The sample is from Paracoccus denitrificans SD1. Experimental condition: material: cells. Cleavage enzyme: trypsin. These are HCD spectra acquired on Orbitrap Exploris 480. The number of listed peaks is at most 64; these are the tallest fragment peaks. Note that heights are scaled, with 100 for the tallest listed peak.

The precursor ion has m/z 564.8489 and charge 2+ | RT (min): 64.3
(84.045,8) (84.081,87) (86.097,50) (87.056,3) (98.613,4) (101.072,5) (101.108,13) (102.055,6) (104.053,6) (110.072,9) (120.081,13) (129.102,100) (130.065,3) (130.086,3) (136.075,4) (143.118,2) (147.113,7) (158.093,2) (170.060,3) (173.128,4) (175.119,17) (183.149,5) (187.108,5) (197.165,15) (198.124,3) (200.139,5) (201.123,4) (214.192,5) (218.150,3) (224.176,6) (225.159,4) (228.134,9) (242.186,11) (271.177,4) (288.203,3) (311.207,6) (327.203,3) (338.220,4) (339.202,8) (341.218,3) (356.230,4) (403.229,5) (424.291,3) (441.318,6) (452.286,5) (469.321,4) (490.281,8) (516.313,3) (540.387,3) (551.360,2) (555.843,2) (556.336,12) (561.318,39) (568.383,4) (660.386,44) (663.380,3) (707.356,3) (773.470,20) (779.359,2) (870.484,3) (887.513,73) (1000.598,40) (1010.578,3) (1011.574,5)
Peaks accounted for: y1 (175.119); y2 (288.203); y4 (490.281); y5 (561.318); y6 (660.386); y7 (773.470); y8 (887.513); y9 (1000.598); b2 (242.186); b3 (356.230); b5 (568.383); y1-NH3 (158.093); y2-NH3 (271.177); y8-NH3 (870.484); b2-H2O (224.176); b2-NH3 (225.159); b3-H2O (338.220); b3-NH3 (339.202); b4-NH3 (452.286); b5-NH3 (551.360); b6-H2O++ (311.207); a1 (101.108); a2 (214.192); a5 (540.387); precursor-H2O++ (555.843); precursor-NH3++ (556.336); int LN-CO (200.139); int LN (228.134); int NLV (327.203); int LNL (341.218); imm(K-NH3) (84.081); imm(L/I) (86.097); imm(N) (87.056); imm(M) (104.053)
First choice: KLNLVAAMIR, 0.99
Elemental formula: C50H93N15O12S | Error: -1.4 ppm | Matched intensity: 68% | Residues the ladder does not order: A7-M8